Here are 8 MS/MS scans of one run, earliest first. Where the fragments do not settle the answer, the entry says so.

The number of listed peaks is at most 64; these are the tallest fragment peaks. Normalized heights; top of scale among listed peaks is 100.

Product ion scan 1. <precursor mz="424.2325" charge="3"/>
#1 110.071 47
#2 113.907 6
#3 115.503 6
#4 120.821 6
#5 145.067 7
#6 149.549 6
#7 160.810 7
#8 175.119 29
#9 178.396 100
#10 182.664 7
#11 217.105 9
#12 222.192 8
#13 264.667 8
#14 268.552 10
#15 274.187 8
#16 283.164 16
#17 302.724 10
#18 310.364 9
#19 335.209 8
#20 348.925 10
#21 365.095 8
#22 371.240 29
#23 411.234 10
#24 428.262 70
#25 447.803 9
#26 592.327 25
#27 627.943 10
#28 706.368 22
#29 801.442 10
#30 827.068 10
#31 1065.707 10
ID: (+304.21)-TADNHGPVR - probable, 95%
PTMs: a TMTpro tag on the N-terminus
Explained intensity: 49%
Labelled peaks:
* 110.071 = Imm-H
* 175.119 = y1
* 274.187 = y2
* 283.164 = y5^2
* 371.240 = y3
* 411.234 = y4-NH3
* 428.262 = y4
* 592.327 = b3
* 706.368 = b4

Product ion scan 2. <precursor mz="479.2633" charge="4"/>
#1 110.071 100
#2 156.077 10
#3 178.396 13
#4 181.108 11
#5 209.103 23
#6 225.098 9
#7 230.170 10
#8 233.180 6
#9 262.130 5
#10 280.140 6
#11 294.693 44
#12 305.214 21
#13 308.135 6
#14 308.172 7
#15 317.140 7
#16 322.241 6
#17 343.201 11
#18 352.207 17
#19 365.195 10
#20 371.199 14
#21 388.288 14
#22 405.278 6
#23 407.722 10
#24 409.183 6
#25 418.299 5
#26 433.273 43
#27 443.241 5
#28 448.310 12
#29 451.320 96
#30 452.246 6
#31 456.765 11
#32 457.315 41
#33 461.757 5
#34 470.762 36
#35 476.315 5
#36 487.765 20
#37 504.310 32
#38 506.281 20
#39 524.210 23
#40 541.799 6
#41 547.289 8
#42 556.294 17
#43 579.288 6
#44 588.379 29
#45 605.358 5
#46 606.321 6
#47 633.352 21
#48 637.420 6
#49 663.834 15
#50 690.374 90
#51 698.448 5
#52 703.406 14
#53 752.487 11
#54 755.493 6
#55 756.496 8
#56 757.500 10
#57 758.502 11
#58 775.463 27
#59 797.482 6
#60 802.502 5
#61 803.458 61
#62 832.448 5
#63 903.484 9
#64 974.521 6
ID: no confident match

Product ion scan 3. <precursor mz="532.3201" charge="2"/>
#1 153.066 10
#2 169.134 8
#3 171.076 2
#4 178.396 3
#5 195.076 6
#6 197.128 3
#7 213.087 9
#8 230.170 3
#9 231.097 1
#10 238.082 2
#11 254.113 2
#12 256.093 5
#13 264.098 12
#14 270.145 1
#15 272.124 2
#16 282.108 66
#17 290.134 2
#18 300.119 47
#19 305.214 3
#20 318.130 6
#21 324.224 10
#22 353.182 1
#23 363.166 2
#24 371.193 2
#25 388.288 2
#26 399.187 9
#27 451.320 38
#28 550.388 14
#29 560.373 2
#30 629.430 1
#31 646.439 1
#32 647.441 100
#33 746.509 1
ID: (+42.01)-STSVPVK(+304.21) - probable, 90%
PTMs: acetylation on the N-terminus and a TMTpro tag on K7
Explained intensity: 64%
Labelled peaks:
* 169.134 = int VP-CO
* 197.128 = int VP
* 213.087 = b2-H2O
* 231.097 = b2
* 290.134 = a3
* 300.119 = b3-H2O
* 305.214 = whole tag
* 318.130 = b3
* 399.187 = b4-H2O
* 451.320 = y1
* 550.388 = y2
* 629.430 = y3-H2O
* 647.441 = y3
* 746.509 = y4

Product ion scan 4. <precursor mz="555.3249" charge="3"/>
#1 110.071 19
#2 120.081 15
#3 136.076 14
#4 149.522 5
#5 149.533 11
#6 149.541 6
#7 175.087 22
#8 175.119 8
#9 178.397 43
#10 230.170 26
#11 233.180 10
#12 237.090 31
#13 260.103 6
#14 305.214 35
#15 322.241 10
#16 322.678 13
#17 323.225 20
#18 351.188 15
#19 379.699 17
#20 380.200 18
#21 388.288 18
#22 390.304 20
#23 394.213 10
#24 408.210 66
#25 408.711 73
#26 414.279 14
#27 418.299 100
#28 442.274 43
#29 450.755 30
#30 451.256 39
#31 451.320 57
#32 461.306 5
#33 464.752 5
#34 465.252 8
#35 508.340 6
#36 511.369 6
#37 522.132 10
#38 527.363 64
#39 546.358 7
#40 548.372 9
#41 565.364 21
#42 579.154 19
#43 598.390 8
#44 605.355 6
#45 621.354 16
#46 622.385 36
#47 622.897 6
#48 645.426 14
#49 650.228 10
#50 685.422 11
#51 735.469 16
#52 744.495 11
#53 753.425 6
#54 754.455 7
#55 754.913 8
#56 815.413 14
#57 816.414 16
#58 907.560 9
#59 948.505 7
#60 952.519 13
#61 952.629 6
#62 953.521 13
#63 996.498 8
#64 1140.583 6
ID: unassigned

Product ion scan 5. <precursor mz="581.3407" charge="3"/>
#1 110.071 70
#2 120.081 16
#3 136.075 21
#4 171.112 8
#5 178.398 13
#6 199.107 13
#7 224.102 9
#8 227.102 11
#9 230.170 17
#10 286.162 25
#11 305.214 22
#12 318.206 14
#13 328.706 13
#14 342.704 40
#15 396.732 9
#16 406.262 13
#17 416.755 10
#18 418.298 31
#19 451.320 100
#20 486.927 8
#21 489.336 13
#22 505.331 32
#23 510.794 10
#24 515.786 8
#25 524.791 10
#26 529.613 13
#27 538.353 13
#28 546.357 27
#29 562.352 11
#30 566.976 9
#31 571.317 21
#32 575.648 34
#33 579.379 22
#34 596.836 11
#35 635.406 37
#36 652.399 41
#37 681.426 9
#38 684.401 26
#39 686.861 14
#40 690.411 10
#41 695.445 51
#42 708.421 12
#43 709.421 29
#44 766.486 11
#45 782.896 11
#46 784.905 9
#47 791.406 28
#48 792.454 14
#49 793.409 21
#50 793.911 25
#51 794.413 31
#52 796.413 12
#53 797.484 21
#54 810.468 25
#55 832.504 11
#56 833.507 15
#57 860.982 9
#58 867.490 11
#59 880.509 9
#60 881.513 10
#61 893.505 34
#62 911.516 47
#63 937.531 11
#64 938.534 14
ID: (+304.21)-TVFIDGPEQK(+304.21) - probable, 90%
PTMs: a TMTpro tag on the N-terminus and a TMTpro tag on K10
Explained intensity: 23%
Labelled peaks:
* 120.081 = Imm-F
* 305.214 = whole tag
* 406.262 = b1
* 451.320 = y1
* 505.331 = b2
* 562.352 = y2-NH3
* 579.379 = y2
* 652.399 = b3
* 690.411 = y3-H2O
* 708.421 = y3
* 880.509 = b5
* 937.531 = b6

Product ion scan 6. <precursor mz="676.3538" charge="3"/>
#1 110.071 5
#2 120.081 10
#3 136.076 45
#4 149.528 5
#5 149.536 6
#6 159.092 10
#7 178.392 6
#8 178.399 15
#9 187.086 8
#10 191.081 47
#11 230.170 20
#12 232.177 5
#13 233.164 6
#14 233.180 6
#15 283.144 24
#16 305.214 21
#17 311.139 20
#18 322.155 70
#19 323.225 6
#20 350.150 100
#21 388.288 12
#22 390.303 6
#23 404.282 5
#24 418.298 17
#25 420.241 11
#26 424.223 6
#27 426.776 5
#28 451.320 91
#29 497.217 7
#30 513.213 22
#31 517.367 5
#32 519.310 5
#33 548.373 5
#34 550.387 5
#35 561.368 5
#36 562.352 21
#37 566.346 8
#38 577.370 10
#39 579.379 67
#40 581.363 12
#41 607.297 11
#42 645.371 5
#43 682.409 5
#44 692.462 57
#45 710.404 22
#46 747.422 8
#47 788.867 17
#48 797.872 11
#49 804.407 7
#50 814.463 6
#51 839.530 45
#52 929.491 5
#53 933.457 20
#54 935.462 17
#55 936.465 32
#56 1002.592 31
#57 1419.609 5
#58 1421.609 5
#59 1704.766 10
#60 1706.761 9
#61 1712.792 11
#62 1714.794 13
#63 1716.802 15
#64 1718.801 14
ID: no peptide assigned

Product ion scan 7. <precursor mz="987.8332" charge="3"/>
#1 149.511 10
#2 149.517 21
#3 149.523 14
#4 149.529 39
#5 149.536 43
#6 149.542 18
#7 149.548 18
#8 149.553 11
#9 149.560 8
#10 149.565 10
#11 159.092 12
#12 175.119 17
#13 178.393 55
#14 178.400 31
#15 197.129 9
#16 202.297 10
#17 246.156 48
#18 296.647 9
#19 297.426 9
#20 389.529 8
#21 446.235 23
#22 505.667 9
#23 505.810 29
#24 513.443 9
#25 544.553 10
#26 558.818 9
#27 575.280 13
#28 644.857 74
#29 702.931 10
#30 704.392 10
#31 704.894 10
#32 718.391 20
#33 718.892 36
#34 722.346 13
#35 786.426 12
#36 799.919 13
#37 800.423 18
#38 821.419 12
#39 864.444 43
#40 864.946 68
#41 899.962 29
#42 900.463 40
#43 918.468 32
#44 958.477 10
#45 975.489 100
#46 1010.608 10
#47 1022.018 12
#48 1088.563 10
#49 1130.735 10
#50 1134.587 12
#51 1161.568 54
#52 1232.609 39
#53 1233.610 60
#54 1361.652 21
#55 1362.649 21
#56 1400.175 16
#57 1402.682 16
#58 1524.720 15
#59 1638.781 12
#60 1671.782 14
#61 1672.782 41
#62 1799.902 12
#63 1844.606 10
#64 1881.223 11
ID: unknown

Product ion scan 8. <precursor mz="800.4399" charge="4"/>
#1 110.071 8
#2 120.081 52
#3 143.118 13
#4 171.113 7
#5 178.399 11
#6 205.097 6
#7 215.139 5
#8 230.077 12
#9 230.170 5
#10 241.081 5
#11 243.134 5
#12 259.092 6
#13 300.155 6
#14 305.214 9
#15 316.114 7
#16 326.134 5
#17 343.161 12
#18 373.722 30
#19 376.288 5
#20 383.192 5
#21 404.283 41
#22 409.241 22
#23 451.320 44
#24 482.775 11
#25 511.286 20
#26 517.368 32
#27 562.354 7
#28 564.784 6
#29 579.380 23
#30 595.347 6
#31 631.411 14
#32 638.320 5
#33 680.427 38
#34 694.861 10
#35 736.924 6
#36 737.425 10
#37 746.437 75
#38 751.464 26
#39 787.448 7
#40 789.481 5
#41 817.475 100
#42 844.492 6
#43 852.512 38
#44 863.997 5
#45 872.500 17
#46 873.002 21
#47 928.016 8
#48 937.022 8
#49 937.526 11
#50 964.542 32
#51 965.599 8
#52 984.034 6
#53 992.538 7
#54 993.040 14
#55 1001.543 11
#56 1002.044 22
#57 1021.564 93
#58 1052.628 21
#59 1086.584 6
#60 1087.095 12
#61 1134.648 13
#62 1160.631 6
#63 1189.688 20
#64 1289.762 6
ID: none found

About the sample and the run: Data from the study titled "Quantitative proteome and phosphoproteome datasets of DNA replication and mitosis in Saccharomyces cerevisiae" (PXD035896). This one is from Saccharomyces cerevisiae. Cleaved with trypsin. Ions fragmented via HCD.